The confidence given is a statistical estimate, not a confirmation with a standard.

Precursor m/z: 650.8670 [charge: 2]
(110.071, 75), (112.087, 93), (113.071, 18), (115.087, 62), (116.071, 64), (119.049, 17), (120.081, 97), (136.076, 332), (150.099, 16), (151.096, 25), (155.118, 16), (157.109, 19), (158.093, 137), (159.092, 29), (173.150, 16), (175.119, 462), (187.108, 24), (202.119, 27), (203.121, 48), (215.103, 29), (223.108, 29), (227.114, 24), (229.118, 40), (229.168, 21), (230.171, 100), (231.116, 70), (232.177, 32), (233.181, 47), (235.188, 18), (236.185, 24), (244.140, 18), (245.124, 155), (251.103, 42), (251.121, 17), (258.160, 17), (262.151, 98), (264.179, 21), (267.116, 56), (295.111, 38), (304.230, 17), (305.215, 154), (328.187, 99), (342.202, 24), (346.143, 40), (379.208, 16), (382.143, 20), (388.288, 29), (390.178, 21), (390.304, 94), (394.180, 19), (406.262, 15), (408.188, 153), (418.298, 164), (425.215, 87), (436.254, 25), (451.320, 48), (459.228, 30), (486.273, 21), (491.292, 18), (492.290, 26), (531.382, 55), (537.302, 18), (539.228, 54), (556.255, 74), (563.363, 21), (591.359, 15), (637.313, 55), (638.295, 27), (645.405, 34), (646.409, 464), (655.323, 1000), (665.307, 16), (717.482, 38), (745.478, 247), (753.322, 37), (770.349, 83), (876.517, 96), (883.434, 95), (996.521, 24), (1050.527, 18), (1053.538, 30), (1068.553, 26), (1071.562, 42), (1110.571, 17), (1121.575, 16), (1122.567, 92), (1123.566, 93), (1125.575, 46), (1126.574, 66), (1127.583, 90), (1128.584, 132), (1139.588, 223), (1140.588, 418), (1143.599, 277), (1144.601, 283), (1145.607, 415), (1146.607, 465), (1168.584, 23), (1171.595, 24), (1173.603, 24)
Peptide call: [+304.2071]-ILDVMYSR, 0.99
Modifications: a TMTpro tag on the N-terminus | Molecular formula: C52[13C]7H98N12[15N]2O16S | Monoisotopic mass: 1299.7181 Da | Precursor error: +1.0 ppm | Bonds covered: 7 of 7 | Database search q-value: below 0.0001 | Organism: Homo sapiens | Order not fixed by the main ion series: none
Fragment annotation: y5 = 655.32 | b3 = 646.41 | y1 = 175.12 | imm Y = 136.08 | b4 = 745.48 | b1 = 418.30 | y2-NH3 = 245.12 | cleaved tag = 305.22 | y3-NH3 = 408.19 | y1-NH3 = 158.09 | int LDV = 328.19 | y2 = 262.15 | b5 = 876.52 | y7 = 883.43 | a1 = 390.30 | imm R-NH3 = 112.09 | y3 = 425.22 | y6 = 770.35 | y4 = 556.26 | int VM = 231.12 | int MY-CO = 267.12 | b2 = 531.38 | y5-H2O = 637.31 | y4-NH3 = 539.23 | int VM-CO = 203.12 | int YS = 251.10 | int DVM = 346.14 | int LD = 229.12 | a4 = 717.48 | int MY = 295.11 | y6-NH3 = 753.32 | int LDVM = 459.23 | int YS-CO = 223.11 | int DV = 215.10 | y5-NH3 = 638.30 | int DV-CO = 187.11 | int MYS = 382.14 | y1-H2O = 157.11 | int VMY = 394.18 | y2-H2O = 244.14

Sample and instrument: Species sampled: Homo sapiens. The sample: strain: LNCaP; material: nuclear lysate. The digestion used trypsin. MS instrument: Orbitrap Exploris 480 | fragmentation: HCD.